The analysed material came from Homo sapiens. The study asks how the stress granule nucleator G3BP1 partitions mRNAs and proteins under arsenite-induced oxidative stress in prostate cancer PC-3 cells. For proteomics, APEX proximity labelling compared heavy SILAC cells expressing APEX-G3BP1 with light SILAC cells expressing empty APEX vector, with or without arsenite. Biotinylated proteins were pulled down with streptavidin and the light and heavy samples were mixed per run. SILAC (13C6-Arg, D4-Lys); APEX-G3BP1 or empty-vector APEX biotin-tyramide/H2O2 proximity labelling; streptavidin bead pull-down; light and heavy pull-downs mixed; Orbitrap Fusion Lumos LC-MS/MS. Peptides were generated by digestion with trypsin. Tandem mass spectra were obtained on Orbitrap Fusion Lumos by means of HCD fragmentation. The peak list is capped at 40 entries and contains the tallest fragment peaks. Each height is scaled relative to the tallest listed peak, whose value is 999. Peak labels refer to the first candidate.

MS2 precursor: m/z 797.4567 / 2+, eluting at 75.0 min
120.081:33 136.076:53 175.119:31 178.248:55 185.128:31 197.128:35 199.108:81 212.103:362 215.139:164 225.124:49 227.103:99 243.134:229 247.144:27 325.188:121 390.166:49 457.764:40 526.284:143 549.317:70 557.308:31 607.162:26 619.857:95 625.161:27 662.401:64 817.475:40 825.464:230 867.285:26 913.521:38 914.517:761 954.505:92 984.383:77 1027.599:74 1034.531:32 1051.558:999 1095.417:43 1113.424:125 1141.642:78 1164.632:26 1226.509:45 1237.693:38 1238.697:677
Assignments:
185.13 → y1
817.48 → y6
914.52 → y7
457.76 → y7^2+
1027.60 → y8
1141.64 → y9
1238.70 → y10
619.86 → y10^2+
243.13 → b2
225.12 → b2-18
215.14 → a2
212.10 → int. PN
325.19 → int. IPN
120.08 → imm(F)
Candidate peptides: {"ELIPNIPFQMLLR(+10)": "99%"}
Error: +0.0 ppm | Backbone bonds with an ion: 7 of 12 | Protein: Pyruvate carboxylase, mitochondrial (PC, P11498) | Position in protein: 632-644 | Taxon: Homo sapiens | Observed mass: 1592.899 Da | Stretches of unproven order: E1-L2, F8-L12